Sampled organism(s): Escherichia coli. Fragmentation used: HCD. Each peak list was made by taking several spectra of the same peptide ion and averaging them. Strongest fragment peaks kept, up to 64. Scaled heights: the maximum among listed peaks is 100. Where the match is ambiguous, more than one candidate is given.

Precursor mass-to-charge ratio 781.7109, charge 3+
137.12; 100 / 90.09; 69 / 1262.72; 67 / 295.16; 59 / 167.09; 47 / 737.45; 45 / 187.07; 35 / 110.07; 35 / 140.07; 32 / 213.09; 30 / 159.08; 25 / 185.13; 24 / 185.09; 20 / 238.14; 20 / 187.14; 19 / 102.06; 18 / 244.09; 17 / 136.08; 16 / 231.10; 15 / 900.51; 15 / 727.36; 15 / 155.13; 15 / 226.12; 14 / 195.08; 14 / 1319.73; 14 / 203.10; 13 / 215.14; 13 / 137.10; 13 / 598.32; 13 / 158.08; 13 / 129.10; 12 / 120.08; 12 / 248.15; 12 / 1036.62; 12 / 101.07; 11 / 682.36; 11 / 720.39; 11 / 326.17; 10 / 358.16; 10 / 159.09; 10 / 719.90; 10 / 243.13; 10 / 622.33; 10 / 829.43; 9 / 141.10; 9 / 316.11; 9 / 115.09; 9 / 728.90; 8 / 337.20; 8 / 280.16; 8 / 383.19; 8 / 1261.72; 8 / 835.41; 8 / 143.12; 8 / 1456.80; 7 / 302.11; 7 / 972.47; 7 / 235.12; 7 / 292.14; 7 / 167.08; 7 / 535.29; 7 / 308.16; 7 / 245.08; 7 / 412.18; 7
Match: DAGEKLWDAVTGQHDK(+8.01)DDQAK(+8.01) - 90%
PTMs: a heavy SILAC label on K16 and a heavy SILAC label on K21 | Elemental formula: C86[13C]12H151N25[15N]4O37 | Monoisotopic mass: 2342.1110 Da | Intensity explained: 26% | Protein: Potassium binding protein Kbp (kbp, P0ADE6) | Protein positions: 9-29 | Taxon: Escherichia coli | Stretches of unproven order: D1-A2, E4-Q13, K16-A20
Peak annotations:
155.13: y1
720.39: y6
835.41: y7
972.47: y8
187.07: b2
244.09: b3
137.12: y1-H2O
337.20: y3-NH3
159.08: a2
101.07: immonium Q
102.06: immonium E
110.07: immonium H
159.09: immonium W